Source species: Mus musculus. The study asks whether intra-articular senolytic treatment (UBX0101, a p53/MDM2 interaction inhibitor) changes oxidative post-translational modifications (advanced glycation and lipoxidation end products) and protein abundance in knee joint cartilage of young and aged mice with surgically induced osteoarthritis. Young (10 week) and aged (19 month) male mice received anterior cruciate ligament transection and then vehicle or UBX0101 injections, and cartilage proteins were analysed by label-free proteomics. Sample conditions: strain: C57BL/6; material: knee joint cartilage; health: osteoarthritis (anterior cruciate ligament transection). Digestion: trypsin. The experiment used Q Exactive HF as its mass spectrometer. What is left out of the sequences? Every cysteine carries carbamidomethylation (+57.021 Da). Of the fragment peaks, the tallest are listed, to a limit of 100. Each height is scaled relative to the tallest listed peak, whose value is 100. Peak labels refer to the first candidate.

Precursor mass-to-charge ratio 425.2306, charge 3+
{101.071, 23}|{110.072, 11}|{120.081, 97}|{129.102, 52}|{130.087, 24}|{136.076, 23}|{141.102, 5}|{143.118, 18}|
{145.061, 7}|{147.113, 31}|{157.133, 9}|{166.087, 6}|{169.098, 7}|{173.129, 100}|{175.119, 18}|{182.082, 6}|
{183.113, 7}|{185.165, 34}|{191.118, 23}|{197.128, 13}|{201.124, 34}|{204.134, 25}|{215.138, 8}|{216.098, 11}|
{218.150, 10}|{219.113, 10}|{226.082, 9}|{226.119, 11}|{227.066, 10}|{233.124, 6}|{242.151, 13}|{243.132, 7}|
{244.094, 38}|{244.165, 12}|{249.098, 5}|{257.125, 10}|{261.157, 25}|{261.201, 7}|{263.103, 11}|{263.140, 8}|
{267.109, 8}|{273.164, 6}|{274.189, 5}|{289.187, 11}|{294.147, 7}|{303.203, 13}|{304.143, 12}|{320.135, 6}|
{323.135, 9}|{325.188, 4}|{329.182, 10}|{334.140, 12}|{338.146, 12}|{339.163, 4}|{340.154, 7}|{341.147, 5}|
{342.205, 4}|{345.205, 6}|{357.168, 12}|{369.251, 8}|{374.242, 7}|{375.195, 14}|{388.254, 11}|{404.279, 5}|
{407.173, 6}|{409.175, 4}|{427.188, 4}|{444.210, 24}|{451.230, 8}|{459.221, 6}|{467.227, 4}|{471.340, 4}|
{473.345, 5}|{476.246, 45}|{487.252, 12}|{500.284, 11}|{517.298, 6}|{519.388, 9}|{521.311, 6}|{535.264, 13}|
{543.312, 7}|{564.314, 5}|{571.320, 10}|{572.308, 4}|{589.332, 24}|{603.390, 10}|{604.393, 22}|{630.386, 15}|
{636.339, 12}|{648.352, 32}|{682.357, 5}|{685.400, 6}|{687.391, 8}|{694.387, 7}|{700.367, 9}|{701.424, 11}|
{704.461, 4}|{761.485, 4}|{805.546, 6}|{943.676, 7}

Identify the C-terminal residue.
K (lysine).

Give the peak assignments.
m/z 147.113: y1 +K
m/z 261.157: y2 +N
m/z 375.195: y3 +N
m/z 476.246: y4 +T
m/z 589.332: y5 +L
m/z 201.124: b2 +SL
m/z 329.182: b3 +Q
m/z 444.210: b4 +D
m/z 129.102: y1-H2O
m/z 130.087: y1-NH3
m/z 459.221: y4-NH3
m/z 571.320: y5-H2O
m/z 572.308: y5-NH3
m/z 700.367: y6-NH3
m/z 183.113: b2-H2O
m/z 173.129: a2
m/z 101.071: Q immonium

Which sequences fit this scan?
SLQDLQLTNNK
Assignment confidence: 0.99

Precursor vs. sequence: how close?
The computed m/z is 425.2297; the error is therefore +2.0 ppm.

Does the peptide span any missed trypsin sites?
No site was missed.

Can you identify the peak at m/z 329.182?
The signal at m/z 329.182 corresponds to b3, namely the first 3 residues (SLQ), charge 1+.

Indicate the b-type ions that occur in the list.
b2, b3 and b4.